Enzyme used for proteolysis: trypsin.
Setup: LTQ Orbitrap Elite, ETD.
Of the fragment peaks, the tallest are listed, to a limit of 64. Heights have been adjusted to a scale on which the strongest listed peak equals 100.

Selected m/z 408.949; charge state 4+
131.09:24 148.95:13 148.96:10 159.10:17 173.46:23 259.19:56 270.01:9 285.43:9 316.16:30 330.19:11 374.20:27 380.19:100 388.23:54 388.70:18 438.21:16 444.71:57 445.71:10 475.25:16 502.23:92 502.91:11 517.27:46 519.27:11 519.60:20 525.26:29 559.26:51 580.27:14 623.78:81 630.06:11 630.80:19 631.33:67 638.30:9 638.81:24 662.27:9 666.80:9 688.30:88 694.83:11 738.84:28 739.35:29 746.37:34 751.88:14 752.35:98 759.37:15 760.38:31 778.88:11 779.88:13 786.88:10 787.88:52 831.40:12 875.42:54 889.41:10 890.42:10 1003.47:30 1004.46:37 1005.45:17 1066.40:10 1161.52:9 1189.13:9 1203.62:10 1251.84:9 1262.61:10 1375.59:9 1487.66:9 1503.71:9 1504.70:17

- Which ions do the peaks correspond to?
  131.09 (z_1 +K), 259.19 (z_2 +K), 388.23 (z_3 +E), 517.27 (z_4 +E), 631.33 (z_5 +N), 316.16 (z_5(2+)), 759.37 (z_6 +Q), 380.19 (z_6(2+)), 444.71 (z_7(2+) +E), 502.23 (z_8(2+) +D), 580.27 (z_9(2+) +R), 630.80 (z_10(2+) +T), 694.83 (z_11(2+) +Q), 475.25 (c_4), 746.37 (c_6 +RD), 875.42 (c_7 +E), 438.21 (c_7(2+)), 1003.47 (c_8 +Q), 559.26 (c_9(2+) +N), 623.78 (c_10(2+) +E), 1375.59 (c_11 +E), 688.30 (c_11(2+)), 1503.71 (c_12 +K), 752.35 (c_12(2+)), 760.38 (z_6+H)

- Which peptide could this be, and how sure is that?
  DLQTRDEQNEEKK (firm)